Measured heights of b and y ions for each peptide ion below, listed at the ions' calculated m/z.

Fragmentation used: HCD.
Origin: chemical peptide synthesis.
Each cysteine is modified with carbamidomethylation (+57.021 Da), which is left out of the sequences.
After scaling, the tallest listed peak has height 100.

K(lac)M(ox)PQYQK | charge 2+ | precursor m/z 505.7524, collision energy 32
> 147.11|16 y1
> 275.17|5 y2
> 332.18|4 y5^2
> 348.16|24 b2
> 368.67|1 b5^2
> 438.23|12 y3
> 566.29|2 y4
> 573.27|6 b4
> 663.35|100 y5
> 736.33|4 b5
> 810.38|6 y6
> 864.39|2 b6

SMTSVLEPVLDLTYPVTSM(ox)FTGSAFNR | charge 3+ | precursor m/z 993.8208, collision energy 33
> 175.12|53 y1
> 219.08|43 b2
> 289.16|9 y2
> 320.13|28 b3
> 407.16|9 b4
> 436.23|18 y3
> 506.23|17 b5
> 507.27|43 y4
> 594.30|27 y5
> 651.32|72 y6
> 715.84|19 y13^2
> 748.35|20 b7
> 752.37|59 y7
> 899.44|70 y8
> 1046.47|21 y9
> 1133.50|19 y10
> 1172.59|16 b11
> 1234.55|53 y11
> 1333.62|12 y12
> 1430.67|100 y13
> 1593.74|20 y14
> 1694.78|18 y15

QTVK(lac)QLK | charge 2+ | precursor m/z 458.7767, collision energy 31
> 147.11|96 y1
> 230.11|14 b2
> 260.20|46 y2
> 265.15|3 b4^2
> 294.69|6 y4^2
> 329.18|43 b3
> 344.22|31 y5^2
> 388.26|26 y3
> 394.75|2 y6^2
> 529.30|6 b4
> 588.37|100 y4
> 657.36|3 b5
> 687.44|47 y5
> 770.44|4 b6
> 788.49|11 y6

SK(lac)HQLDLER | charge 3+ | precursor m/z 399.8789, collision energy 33
> 175.12|100 y1
> 277.14|8 b4^2
> 288.16|4 b2
> 304.16|15 y2
> 417.25|48 y3
> 425.21|19 b3
> 455.74|5 y7^2
> 532.27|41 y4
> 553.27|11 b4
> 645.36|12 y5
> 773.42|11 y6